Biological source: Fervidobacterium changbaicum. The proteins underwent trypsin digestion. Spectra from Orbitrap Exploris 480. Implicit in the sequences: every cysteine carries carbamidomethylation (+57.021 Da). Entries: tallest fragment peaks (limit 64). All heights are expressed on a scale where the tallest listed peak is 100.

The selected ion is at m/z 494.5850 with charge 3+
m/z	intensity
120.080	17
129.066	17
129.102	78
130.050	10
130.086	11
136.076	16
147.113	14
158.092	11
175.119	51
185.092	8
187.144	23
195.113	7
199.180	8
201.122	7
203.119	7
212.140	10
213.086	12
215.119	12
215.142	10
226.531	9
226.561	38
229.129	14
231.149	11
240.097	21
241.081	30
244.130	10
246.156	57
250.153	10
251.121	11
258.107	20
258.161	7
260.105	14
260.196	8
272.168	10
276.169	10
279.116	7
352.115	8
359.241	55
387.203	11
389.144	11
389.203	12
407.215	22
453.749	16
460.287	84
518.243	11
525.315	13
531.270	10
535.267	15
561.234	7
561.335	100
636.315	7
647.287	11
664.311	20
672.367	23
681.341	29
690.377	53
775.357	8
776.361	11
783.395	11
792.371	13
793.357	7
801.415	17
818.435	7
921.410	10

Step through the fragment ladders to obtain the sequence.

Given a precursor m/z of 494.5850 and a charge of 3+, the neutral mass equals 1480.733 Da.

y series read C-terminus first; origin at water plus a proton (19.018):
y1 175.119: +156.101 = R
y2 246.156: +71.037 = A
y3 359.241: +113.085 = L/I
y4 460.287: +101.046 = T
y5 561.335: +101.048 = T
y6 690.377: +129.042 = E
y7 818.435: +128.058 = Q
Going from the last y ion to the whole peptide (MH+): 663.31 = an unassigned stretch

For the b series, read from the N-terminus and start from a proton (1.007):
b2 276.169: +275.162 = a gap (could be F + K, in either order)
b3 407.215: +131.046 = M
b4 535.267: +128.052 = Q
b5 664.311: +129.044 = E
b6 792.371: +128.060 = Q
b7 921.410: +129.039 = E

These singly charged ions give only part of the sequence: <gap 275.162>MQEQETTLAR. Read L as L or I.

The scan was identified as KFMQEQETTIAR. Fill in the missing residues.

KF weighs 275.163, for the gap of 275.162.
Calculated mass 1480.734 Da; observed 1480.733 Da.

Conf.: secure
Peaks accounted for: 120.080 [immonium F] | 158.092 [y1-NH3] | 175.119 [y1] | 229.129 [y2-NH3] | 240.097 [QE-H2O internal] | 246.156 [y2] | 251.121 [FM-CO internal] | 258.107 [QE internal] | 258.161 [b2-H2O] | 260.105 [MQ internal] | 272.168 [y5-H2O++] | 276.169 [b2] | 279.116 [FM internal] | 359.241 [y3] | 389.203 [b3-H2O] | 407.215 [b3] | 460.287 [y4] | 518.243 [b4-NH3] | 535.267 [b4] | 561.335 [y5] | 636.315 [a5] | 647.287 [b5-NH3] | 664.311 [b5] | 672.367 [y6-H2O] | 690.377 [y6] | 792.371 [b6] | 801.415 [y7-NH3] | 818.435 [y7] | 921.410 [b7]